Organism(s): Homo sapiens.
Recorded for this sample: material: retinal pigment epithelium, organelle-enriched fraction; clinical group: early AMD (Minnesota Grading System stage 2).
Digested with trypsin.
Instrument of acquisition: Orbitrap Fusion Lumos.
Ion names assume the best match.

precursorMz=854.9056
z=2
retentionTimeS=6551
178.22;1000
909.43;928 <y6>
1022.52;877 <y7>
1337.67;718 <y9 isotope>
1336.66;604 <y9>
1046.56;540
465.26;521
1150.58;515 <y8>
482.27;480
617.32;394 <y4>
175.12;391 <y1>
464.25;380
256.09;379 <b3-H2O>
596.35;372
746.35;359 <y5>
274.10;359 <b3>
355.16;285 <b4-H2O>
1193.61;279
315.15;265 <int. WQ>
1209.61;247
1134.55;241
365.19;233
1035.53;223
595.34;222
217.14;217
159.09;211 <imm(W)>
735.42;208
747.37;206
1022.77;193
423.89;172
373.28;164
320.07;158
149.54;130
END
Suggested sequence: DGTVWQLYEWQQR
Reliability: 99%
Modified residues: none
Monoisotopic mass: 1707.8005 Da
Precursor mass error: -2.3 ppm
Matched intensity: 50%
Bond coverage: 8 of 12
Protein: Pleckstrin homology domain-containing family A member 7 (PLEKHA7, Q6IQ23)
Residues: 517-529
Residues the ladder does not order: D1-T3, W10-Q12